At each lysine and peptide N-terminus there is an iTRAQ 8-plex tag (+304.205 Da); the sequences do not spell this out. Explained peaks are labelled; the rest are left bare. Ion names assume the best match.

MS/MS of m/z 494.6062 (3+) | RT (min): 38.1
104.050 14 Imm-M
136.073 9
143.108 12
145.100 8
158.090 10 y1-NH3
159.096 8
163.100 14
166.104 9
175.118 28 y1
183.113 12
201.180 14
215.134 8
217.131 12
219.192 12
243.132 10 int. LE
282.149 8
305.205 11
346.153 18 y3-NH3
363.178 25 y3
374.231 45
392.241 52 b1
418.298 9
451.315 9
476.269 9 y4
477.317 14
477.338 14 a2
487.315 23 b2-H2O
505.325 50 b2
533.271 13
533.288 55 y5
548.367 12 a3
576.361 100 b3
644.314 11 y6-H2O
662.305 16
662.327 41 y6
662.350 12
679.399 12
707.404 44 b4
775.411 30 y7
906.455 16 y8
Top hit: SLAMLEGLGMR
Confidence in the match: 0.99
Not ruled out: none
Modified residues: only the fixed ones
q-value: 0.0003
From protein: Squalene cyclase C-terminal domain-containing protein (TEU_04005, A0A097QSY1)
Position in protein: 252-262
Species: Thermococcus eurythermalis
Observed mass: 1480.797 Da
Stretches of unproven order: G9-M10

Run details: Source species: Thermococcus eurythermalis. The sample: strain: A501; material: cells; medium: Thermococcales rich medium; genome: CP008887-CP008888. Protein digestion was performed with trypsin. The spectra were recorded on TripleTOF 5600.